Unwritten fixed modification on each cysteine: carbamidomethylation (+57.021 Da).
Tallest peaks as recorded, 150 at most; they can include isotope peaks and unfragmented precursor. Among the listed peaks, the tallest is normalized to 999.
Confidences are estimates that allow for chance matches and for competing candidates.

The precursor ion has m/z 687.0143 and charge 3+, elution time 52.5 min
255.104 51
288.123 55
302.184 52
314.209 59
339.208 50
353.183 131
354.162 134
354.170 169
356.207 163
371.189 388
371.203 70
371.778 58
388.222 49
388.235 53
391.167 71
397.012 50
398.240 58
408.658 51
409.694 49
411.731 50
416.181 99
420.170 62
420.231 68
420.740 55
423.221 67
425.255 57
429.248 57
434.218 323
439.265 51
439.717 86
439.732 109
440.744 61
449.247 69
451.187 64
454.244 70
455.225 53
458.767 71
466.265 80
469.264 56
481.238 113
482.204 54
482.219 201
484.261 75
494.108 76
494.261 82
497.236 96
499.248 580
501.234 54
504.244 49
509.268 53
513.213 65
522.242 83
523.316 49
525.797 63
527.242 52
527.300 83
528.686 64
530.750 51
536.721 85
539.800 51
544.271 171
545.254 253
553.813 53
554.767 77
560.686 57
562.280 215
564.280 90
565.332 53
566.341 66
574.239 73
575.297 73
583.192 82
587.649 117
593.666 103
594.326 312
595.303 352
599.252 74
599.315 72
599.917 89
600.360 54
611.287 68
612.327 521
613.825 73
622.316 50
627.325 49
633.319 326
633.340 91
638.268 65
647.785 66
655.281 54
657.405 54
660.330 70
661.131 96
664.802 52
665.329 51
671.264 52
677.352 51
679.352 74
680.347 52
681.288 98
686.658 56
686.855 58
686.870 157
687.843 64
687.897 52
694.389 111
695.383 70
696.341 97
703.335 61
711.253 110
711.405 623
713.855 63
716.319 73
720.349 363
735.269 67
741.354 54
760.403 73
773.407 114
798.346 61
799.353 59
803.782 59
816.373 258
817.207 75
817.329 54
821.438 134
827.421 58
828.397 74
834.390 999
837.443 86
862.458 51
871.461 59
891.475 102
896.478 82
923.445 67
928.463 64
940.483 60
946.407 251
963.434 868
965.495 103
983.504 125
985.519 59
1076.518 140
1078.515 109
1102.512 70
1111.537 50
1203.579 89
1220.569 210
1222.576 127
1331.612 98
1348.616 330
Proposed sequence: QELQIVQGSLENSAQSEAK 99%
Chemical formula: C85H143N25O34; Monoisotopic mass: 2058.0229 Da; Precursor mass error: -0.9 ppm; Bonds covered: 13 of 18; Protein: Huntingtin-interacting protein 1 (HIP1, F1MWF0); Taxon: Bos taurus; Residues whose order the peaks leave open: Q1-L3, S16-K19
Fragment matches:
| m/z | ion |
|---|---|
| 434.218 | y4 |
| 562.280 | y5 |
| 633.319 | y6 |
| 720.349 | y7 |
| 834.390 | y8 |
| 963.434 | y9 |
| 482.219 | y9²⁺ |
| 1076.518 | y10 |
| 1220.569 | y12 |
| 1348.616 | y13 |
| 371.189 | b3 |
| 499.248 | b4 |
| 612.327 | b5 |
| 711.405 | b6 |
| 896.478 | b8 |
| 983.504 | b9 |
| 544.271 | y5-H2O |
| 545.254 | y5-NH3 |
| 816.373 | y8-H2O |
| 946.407 | y9-NH3 |
| 1331.612 | y13-NH3 |
| 353.183 | b3-H2O |
| 354.162 | b3-NH3 |
| 481.238 | b4-H2O |
| 594.326 | b5-H2O |
| 595.303 | b5-NH3 |
| 821.438 | b7-H2O |
| 965.495 | b9-H2O |
| 398.240 | int. IVQG |

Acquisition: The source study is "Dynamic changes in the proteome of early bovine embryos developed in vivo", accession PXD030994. Sample from Bos taurus. Protease for the digest: trypsin. Instrument = timsTOF Pro.